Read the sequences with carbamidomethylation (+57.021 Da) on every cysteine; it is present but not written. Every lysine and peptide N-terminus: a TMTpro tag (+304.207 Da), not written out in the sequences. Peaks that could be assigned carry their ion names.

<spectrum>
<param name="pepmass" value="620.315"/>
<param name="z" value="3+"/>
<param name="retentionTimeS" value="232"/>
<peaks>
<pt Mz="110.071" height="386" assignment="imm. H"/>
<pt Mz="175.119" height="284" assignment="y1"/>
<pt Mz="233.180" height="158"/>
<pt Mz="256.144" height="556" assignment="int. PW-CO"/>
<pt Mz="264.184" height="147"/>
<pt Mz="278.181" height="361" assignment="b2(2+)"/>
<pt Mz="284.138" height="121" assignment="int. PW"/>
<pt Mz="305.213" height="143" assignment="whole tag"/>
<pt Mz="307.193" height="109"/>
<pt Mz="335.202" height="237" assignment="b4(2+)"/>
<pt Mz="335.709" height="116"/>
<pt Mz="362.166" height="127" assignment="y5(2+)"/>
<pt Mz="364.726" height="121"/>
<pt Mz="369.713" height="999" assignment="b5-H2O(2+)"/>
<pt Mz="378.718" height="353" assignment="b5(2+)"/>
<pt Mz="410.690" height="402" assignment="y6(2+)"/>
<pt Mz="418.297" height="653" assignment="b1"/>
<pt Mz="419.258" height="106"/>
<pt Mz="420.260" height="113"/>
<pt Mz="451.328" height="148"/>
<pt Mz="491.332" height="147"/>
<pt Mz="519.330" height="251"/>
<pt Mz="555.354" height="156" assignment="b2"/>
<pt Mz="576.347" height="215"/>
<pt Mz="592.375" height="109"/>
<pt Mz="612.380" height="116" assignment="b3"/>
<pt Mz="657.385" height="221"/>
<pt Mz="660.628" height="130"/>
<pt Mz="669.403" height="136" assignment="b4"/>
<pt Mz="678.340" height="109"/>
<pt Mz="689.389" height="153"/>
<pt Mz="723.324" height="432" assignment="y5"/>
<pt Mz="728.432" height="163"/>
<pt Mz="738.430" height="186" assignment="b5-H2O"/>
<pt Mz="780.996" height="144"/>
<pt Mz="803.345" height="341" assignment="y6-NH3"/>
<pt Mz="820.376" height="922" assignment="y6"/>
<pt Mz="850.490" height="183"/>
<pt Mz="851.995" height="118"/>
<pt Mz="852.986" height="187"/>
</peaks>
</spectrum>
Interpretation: LHGGSPWPPCQYR (near certain)
PTMs: only the fixed ones; Chemical formula: C78[13C]7H124N22[15N]2O21S; Intensity explained: 69%; Protein match: Angiogenin (ANG, P03950); Protein positions: 107-119; Taxon: Homo sapiens; Measured neutral mass: 1857.923 Da

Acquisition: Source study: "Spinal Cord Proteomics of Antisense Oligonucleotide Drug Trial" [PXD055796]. Species: Homo sapiens. Conditions of this sample: run type: fraction series; material: spinal cord tissue; extract: high-pH reversed-phase peptide fraction; fraction: 05. The digestion used trypsin. The mass spectrometer used was Orbitrap Astral, with HCD as the fragmentation method.